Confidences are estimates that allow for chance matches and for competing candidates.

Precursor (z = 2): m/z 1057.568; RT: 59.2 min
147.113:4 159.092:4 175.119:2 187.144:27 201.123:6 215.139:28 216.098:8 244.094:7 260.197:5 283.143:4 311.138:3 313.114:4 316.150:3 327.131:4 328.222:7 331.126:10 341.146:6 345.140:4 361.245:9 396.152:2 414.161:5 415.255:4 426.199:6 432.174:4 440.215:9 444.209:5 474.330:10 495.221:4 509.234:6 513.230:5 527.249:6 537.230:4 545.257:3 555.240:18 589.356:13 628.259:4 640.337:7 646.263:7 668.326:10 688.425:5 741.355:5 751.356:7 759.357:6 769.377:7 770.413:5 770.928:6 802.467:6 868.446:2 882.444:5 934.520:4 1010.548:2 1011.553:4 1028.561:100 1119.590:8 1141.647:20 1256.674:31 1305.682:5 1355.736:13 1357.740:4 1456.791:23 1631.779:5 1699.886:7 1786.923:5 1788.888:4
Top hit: TILSN(+0.98)QTVDIPENVDITLK
P(correct): 0.75
Also possible: TILSNQ(+0.98)TVDIPENVDITLK [0.20]
Source protein: Large ribosomal subunit protein uL6 (RPL9, P32969)
Protein's organism: Homo sapiens
Matched peaks, assuming the first:
147.113	y1+
260.197	y2+
361.245	y3+
474.330	y4+
589.356	y5+
688.425	y6+
802.467	y7+
1028.561	y9+
1141.647	y10+
1256.674	y11+
1355.736	y12+
1456.791	y13+
1699.886	y15+
1786.923	y16+
215.139	b2+
328.222	b3+
415.255	b4+
1010.548	y9-H2O+
640.337	b6-H2O+
187.144	a2+
201.123	internal LS
216.098	internal N(+0.98)Q-CO
244.094	internal N(+0.98)Q
313.114	internal SN(+0.98)Q-H2O
316.150	internal LSN(+0.98)
327.131	internal N(+0.98)QT-H2O
331.126	internal SN(+0.98)Q
341.146	internal PEN
345.140	internal N(+0.98)QT
432.174	internal SN(+0.98)QT
440.215	internal PENV
444.209	internal LSN(+0.98)Q
555.240	internal PENVD
668.326	internal PENVDI

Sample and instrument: The sample was obtained from Homo sapiens. The study asks how SIRT6 and the anaphase-promoting complex (APC/C) regulate each other during mitosis. HEK293T cells stably expressing FLAG-tagged SIRT6 or an empty vector were arrested in mitosis with paclitaxel, and anti-FLAG immunoprecipitates were analysed by affinity purification mass spectrometry to find SIRT6 interaction partners. Sample details: strain: HEK293T; material: cells; treatment: paclitaxel (mitotic arrest); time: mitosis; medium: DMEM with 10% fetal bovine serum; extract: anti-FLAG immunoprecipitation, in-gel digest. Protease used: trypsin. Spectra from Q Exactive HF, fragmentation method HCD.